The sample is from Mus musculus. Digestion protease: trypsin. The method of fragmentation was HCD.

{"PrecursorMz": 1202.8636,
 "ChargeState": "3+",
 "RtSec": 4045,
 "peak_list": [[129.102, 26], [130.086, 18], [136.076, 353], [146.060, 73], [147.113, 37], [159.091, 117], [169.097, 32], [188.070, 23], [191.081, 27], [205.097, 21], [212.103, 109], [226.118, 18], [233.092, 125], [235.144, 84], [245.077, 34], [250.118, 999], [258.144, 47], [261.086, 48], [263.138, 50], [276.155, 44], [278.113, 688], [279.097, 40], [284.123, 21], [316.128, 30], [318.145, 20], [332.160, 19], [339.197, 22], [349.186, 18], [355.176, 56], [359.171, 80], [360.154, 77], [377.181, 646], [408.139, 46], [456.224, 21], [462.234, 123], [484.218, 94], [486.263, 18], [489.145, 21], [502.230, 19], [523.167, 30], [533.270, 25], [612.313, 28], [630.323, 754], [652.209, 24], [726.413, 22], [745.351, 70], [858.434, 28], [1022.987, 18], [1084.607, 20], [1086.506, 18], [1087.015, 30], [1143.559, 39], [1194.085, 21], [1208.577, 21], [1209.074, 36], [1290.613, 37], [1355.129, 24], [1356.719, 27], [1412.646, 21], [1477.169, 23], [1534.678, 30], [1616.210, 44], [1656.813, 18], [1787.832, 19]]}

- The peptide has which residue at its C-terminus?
  K = lysine.

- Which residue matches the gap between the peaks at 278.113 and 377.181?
  The residue matching the gap of 99.068 is valine (V), residue mass 99.068.

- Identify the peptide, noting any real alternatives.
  {"NYVYDEDEYMIQEEEWDRDLLLDPAWEK": "99%"}

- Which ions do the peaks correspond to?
  129.102 y1-H2O | 130.086 y1-NH3 | 136.076 imm. Y | 147.113 y1 | 159.091 imm. W | 169.097 PA internal | 235.144 YV-CO internal | 245.077 DE internal | 250.118 a2 | 258.144 y2-H2O | 261.086 b2-NH3 | 263.138 YV internal | 276.155 y2 | 278.113 b2 | 279.097 YD internal | 284.123 DPA internal | 316.128 EW internal | 349.186 a3 | 355.176 PAW internal | 359.171 b3-H2O | 360.154 b3-NH3 | 377.181 b3 | 408.139 YDE internal | 462.234 y3 | 484.218 PAWE internal | 486.263 y8^2 | 489.145 DEDE internal | 502.230 MIQE internal | 523.167 YDED internal | 533.270 y4 | 612.313 y5-H2O | 630.323 y5 | 745.351 y6 | 858.434 y7 | 1084.607 y9 | 1086.506 y17^2 | 1087.015 y17^2 iso1 | 1208.577 y19^2 | 1209.074 y19^2 iso1